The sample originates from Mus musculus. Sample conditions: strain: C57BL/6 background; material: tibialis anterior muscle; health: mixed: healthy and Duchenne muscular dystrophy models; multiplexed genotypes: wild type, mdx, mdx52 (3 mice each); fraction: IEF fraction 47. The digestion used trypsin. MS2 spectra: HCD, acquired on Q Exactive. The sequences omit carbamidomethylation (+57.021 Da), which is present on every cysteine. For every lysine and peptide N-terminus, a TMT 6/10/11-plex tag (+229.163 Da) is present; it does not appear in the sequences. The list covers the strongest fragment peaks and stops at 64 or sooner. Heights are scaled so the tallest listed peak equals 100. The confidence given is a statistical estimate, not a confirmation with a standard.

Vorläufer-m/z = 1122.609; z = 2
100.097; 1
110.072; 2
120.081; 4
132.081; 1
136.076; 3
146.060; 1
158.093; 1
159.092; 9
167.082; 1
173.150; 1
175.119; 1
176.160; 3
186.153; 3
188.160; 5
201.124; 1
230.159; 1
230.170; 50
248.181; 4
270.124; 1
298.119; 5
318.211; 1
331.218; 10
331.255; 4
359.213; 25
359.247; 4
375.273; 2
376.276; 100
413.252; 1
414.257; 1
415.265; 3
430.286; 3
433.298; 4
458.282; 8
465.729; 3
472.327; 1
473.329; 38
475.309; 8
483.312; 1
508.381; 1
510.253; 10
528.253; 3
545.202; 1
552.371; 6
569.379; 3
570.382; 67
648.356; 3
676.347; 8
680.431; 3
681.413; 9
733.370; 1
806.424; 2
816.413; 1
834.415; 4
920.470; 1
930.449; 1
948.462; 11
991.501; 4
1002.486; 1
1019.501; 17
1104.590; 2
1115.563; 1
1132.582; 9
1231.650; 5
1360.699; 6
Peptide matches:
1) EVW[+31.9898]GTNALVEWQPPK [90%]
Mods: dioxidation on W3; Molecular formula: C98[13C]8H160N22[15N]2O29; Intensity explained: 82%; Backbone bonds with an ion: 13 of 14; Observed mass: 2243.203 Da
Ion assignments:
376.276  y1
570.382  y3
230.170  whole tag
473.329  y2
359.213  b1
1019.501  b7
948.462  b6
331.218  a1
159.092  imm(W)
681.413  y4-NH3
1132.582  b8
458.282  b2
676.347  b3
1360.699  b10
552.371  y3-H2O
1231.650  b9
834.415  b5
359.247  y1-NH3
991.501  a7
648.356  a3
430.286  a2
680.431  y4-H2O
806.424  a5
1104.590  a8
920.470  a6
733.370  b4
816.413  b5-H2O
930.449  b6-H2O
1115.563  b8-NH3